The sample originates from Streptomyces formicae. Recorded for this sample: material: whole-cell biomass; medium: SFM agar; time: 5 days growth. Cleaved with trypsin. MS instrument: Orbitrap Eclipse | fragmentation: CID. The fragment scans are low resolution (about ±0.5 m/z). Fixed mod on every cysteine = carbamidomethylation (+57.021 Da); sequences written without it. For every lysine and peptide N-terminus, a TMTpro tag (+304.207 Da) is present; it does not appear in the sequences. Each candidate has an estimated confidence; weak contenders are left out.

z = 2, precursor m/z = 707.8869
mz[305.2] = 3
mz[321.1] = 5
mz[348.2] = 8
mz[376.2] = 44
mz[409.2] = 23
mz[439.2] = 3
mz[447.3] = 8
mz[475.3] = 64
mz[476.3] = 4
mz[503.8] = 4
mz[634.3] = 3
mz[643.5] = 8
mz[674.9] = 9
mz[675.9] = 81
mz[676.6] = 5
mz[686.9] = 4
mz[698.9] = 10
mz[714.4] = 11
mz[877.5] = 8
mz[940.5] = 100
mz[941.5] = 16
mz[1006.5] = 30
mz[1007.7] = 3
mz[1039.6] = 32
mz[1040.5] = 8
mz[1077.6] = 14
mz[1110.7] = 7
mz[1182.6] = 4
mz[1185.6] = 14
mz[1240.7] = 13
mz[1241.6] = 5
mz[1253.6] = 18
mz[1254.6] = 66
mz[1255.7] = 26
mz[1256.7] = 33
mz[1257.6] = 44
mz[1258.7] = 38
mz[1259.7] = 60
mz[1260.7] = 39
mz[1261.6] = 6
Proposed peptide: AVPAAYEAYR - 99%
Formula: C59[13C]7H100N14[15N]2O18
Calculated mass: 1413.7577 Da
Error: +1.1 ppm
Matched intensity: 47%
Cleavages seen: 8 of 9
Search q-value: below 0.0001
Source protein: Uncharacterized protein (KY5_0425, A0A291Q1P0)
Protein's organism: Streptomyces formicae
Observed mass: 1413.759 Da
Residues whose order the peaks leave open: P3-A4
Annotated peaks: 940.5: y(8)+; 475.3: b(2)+; 376.2: b(1)+; 1039.6: y(9)+; 1006.5: b(7)+; 409.2: y(3)+; 941.5: y(8)+ iso1; 1077.6: b(8)+; 1240.7: b(9)+; 714.4: b(5)+; 698.9: prec-H2O++; 447.3: a(2)+; 643.5: b(4)+; 1040.5: y(9)+ iso1; 877.5: b(6)+; 348.2: a(1)+; 1241.6: b(9)+ iso1; 321.1: y(2)-NH3+; 476.3: b(2)+ iso1; 1007.7: b(7)+ iso1